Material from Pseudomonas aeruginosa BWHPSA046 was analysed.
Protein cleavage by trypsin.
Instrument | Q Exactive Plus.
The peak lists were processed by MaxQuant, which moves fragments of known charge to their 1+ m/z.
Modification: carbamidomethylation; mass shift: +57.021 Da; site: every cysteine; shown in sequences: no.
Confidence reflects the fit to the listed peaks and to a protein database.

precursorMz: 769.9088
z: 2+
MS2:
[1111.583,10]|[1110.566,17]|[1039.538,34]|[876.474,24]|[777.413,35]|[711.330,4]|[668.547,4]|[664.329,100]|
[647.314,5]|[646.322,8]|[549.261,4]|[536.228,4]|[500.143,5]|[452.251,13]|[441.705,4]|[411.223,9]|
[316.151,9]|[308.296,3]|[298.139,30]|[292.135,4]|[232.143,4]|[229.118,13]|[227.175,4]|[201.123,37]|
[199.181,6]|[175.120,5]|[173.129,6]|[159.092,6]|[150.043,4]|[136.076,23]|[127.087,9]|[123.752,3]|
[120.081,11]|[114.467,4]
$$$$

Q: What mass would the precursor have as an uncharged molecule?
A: Subtract 1.00728 from the m/z and multiply the result by 2: 1537.803 Da.

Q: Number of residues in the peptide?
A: 14 residues.

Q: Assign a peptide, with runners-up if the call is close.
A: DISLAYVIPDGTFK
Assignment confidence: 99%

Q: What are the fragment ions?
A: y6 at 664.33, a2 at 201.12, y7 at 777.41, y9 at 1039.54, b3-H2O at 298.14, y8 at 876.47, imm(Y) at 136.08, y10 at 1110.57, y4 at 452.25, b2 at 229.12, imm(F) at 120.08, b3 at 316.15, b4-H2O at 411.22, y6-H2O at 646.32, y6-NH3 at 647.31, y5-H2O at 549.26

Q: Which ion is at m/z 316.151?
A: m/z 316.151, ion b3, the first 3 residues (DIS), charge 1+.

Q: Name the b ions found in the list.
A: b2 and b3.